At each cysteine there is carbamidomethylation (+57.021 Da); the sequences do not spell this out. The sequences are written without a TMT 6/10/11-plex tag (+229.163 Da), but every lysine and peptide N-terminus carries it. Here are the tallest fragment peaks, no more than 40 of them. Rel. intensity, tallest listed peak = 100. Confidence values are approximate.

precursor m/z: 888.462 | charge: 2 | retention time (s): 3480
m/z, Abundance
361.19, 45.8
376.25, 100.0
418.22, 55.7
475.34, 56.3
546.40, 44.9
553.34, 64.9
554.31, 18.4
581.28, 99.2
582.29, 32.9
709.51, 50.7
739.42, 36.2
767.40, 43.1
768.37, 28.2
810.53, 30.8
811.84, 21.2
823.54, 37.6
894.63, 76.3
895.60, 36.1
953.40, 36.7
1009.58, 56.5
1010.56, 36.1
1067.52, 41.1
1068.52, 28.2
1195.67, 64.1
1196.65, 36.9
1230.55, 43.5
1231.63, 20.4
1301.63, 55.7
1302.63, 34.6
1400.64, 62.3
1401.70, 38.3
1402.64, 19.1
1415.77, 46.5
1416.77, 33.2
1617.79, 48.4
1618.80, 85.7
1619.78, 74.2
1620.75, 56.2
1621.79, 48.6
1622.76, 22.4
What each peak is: 361.19 (b1), 376.25 (y1), 418.22 (b2), 475.34 (y2), 546.40 (y3), 553.34 (a3), 581.28 (b3), 582.29 (b3 iso1), 709.51 (y4), 739.42 (a4), 767.40 (b4), 823.54 (y5), 894.63 (y6), 895.60 (y6 iso1), 953.40 (b6), 1009.58 (y7), 1010.56 (y7 iso1), 1067.52 (b7), 1068.52 (b7 iso1), 1195.67 (y8), 1196.65 (y8 iso1), 1230.55 (b8), 1231.63 (b8 iso1), 1301.63 (b9), 1302.63 (b9 iso1), 1400.64 (b10), 1401.70 (b10 iso1), 1415.77 (y10), 1416.77 (y10 iso1)
ID: MGYWDANYAVK (0.99)
Chemical formula: C77[13C]8H124N16[15N]2O21S
Explained intensity: 76%
Bonds covered: 10 of 10
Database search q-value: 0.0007
Stretches of unproven order: none

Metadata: Sample organism: Pelagomonas calceolata. Recorded for this sample: strain: CCMP1756; material: cells; medium: Aquil synthetic seawater; mixed conditions: iron replete, deplete and resupply at high and low light, day and night, plus pooled reference; fraction: 3. The protease used was trypsin. Instrument: LTQ Orbitrap Velos (fragmentation by CID). Fragment tolerance: 0.5 m/z.